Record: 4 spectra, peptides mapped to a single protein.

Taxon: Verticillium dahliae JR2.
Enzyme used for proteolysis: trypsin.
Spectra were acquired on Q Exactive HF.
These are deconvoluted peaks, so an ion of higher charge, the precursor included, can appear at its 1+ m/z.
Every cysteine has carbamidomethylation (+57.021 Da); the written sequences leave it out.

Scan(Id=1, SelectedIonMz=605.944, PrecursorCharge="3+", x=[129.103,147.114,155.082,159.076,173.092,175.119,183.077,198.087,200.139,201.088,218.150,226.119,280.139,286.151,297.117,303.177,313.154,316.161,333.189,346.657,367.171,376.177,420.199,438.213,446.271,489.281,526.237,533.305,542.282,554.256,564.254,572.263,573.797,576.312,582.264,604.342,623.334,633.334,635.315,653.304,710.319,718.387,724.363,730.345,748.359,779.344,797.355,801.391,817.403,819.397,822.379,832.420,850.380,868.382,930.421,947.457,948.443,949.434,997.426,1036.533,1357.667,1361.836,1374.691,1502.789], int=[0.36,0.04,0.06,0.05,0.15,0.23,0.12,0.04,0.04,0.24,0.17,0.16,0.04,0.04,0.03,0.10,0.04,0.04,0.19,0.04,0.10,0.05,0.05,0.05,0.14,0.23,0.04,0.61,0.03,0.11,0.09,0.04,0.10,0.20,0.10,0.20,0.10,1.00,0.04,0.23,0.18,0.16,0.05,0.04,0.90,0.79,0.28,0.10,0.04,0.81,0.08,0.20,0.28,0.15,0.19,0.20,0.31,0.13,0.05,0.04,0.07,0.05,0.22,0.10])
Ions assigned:
y1	175.119
y2	303.177
y4	489.281
y5	576.312
y6	633.334
y7	748.359
y8	819.397
y9	948.443
b3	280.139
b4	367.171
b5	438.213
b7	582.264
b8	653.304
b9	710.319
b10	797.355
b11	868.382
b12	997.426
y2-NH3	286.151
y7-H2O	730.345
y8-H2O	801.391
y9-H2O	930.421
b5-H2O	420.199
b7-H2O	564.254
b9-H2O²⁺	346.657
b10-H2O	779.344
b11-H2O	850.380
SA internal	159.076
AE-CO internal	173.092
AE-H2O internal	183.077
AE internal	201.088
Proposed peptide: AAHSASGAGSAEADGSSVQR (almost certain, 99%)

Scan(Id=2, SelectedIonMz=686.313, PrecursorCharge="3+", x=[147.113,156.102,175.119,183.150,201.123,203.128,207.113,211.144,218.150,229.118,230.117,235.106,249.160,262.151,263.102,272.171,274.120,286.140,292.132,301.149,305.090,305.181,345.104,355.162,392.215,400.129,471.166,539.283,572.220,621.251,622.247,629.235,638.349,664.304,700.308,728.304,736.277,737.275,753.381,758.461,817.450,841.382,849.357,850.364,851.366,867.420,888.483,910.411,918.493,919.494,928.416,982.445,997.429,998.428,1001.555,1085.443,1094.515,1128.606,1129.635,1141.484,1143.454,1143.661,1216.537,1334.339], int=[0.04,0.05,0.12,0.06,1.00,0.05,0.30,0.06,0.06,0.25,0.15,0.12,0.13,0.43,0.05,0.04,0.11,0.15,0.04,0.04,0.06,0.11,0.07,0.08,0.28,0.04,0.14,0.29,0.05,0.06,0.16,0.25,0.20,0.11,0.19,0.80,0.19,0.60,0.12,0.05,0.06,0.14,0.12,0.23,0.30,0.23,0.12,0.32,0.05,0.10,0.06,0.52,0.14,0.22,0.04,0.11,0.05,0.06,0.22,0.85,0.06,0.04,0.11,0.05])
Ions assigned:
y1	147.113
y2	218.150
y3	305.181
y4	392.215
y5	539.283
y6	638.349
y7	753.381
y8	867.420
y9	982.445
y11	1216.537
b3	400.129
b4	471.166
b5	572.220
b6	629.235
b7	728.304
b8	841.382
b9	928.416
y2-NH3	201.123
b7-CH4SO	664.304
b9-H2O	910.411
a7	700.308
SF-CO internal	207.113
SF internal	235.106
FD internal	263.102
DND internal	345.104
Proposed peptide: M[Oxidation]DHATGVLSFDNDVFSSAK (almost certain, 98%)

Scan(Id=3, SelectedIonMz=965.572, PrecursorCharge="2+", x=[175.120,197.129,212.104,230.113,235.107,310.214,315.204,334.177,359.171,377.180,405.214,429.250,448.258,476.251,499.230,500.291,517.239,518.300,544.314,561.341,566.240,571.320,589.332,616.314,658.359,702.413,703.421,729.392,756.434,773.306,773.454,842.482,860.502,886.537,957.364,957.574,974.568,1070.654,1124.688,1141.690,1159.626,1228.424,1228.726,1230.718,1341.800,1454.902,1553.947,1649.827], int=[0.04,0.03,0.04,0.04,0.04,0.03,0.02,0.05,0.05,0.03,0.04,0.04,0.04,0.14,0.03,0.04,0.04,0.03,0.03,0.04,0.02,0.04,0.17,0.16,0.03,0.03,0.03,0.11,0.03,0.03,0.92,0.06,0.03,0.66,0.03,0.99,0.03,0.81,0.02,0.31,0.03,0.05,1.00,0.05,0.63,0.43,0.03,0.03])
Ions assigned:
y1	175.120
y7	773.454
y8	886.537
y9	957.574
y10	1070.654
y11	1141.690
y12	1228.726
y13	1341.800
y14	1454.902
b3	230.113
b4	377.180
b5	476.251
b6	589.332
b7	702.413
b9	860.502
b16	1553.947
y7-NH3	756.434
y11-NH3	1124.688
b3-H2O	212.104
b4-H2O	359.171
b6-H2O	571.320
b9-H2O	842.482
a5	448.258
a6	561.341
PV internal	197.129
SF internal	235.107
IPV internal	310.214
SFV internal	334.177
ASFV internal	405.214
Proposed peptide: AASFVLLSALAIPVISTTR (almost certain, 99%)

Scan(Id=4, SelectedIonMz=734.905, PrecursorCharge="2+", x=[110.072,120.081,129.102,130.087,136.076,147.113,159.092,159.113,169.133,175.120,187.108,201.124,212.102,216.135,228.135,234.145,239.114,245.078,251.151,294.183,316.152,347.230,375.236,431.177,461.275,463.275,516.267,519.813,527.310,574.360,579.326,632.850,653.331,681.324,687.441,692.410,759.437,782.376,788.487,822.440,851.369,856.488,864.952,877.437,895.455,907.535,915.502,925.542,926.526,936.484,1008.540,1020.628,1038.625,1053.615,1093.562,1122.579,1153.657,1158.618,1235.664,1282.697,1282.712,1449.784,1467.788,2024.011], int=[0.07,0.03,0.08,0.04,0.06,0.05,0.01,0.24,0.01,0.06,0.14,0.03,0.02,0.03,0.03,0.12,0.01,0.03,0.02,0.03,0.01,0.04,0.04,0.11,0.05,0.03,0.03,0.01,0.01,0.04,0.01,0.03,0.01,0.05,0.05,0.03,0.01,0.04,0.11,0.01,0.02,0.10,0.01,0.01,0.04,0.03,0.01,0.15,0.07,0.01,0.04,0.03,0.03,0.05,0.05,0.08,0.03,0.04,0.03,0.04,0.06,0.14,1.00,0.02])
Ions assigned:
y1	147.113
y2	234.145
y3	347.230
y4	461.275
y5	574.360
y6	687.441
y7	788.487
y8	925.542
y8²⁺	463.275
y9	1038.625
y9²⁺	519.813
y10	1153.657
y11	1282.697
b2	187.108
b3	316.152
b4	431.177
b6	681.324
b7	782.376
b8	895.455
b9	1008.540
b10	1122.579
b11	1235.664
y1-H2O	129.102
y1-NH3	130.087
y2-H2O	216.135
y8-H2O	907.535
y9-H2O	1020.628
y11-H2O²⁺	632.850
b8-H2O	877.437
b12-NH3²⁺	653.331
a2	159.113
LS internal	201.124
LN internal	228.135
HT internal	239.114
ED internal	245.078
IH internal	251.151
H immonium	110.072
Proposed peptide: SVEDIHTLLNLSK (almost certain, 99%)

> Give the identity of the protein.
Eukaryotic translation initiation factor 3 subunit A (TIF32, A0A2J8DT56).

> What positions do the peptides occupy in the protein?
SVEDIHTLLNLSK (263-275), AASFVLLSALAIPVISTTR (342-360), MDHATGVLSFDNDVFSSAK (509-527), AAHSASGAGSAEADGSSVQR (528-547).

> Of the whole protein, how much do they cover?
The covered part amounts to 71 of 1066 residues (7%).